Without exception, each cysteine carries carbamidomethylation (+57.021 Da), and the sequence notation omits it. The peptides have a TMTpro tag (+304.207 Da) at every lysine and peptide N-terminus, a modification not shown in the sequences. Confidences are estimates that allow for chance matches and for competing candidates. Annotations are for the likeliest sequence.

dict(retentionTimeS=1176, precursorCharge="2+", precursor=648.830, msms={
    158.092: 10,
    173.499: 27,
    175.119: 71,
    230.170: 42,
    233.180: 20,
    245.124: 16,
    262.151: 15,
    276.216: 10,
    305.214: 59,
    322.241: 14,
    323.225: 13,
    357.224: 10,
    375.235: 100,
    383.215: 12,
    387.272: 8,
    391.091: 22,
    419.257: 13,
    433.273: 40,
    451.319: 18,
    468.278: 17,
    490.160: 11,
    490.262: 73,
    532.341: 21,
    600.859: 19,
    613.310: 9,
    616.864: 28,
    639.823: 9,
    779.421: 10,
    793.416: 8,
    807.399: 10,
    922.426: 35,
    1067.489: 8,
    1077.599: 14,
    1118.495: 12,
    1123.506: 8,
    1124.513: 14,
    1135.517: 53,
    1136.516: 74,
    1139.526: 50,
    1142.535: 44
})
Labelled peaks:
- 175.119: y1 +R
- 262.151: y2 +S
- 375.235: y3 +I
- 490.262: y4 +D
- 433.273: b1 +Q
- 532.341: b2 +V
- 807.399: b4 +CD
- 922.426: b5 +D
- 158.092: y1-NH3
- 245.124: y2-NH3
- 357.224: y3-H2O
- 639.823: precursor-H2O²⁺
- 391.091: int CDD
- 490.160: int VCDD
- 305.214: tag ion
Peptide: QVCDDISR [very high]
Modifications: only the fixed ones | Theoretical neutral mass: 1295.6464 Da | Bonds covered: 6 of 7 | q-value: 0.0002 | From protein: Steroid receptor RNA activator 1 (Sra1, Q6QGW5) | Species: Rattus norvegicus | Measured neutral mass: 1295.645 Da | Order not shown by the fragments: C3-D4

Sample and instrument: The sample comes from Rattus norvegicus. Experimental condition: material: whole brain. The enzyme used for digestion was trypsin. The instrument was Orbitrap Fusion, and the fragmentation method was HCD.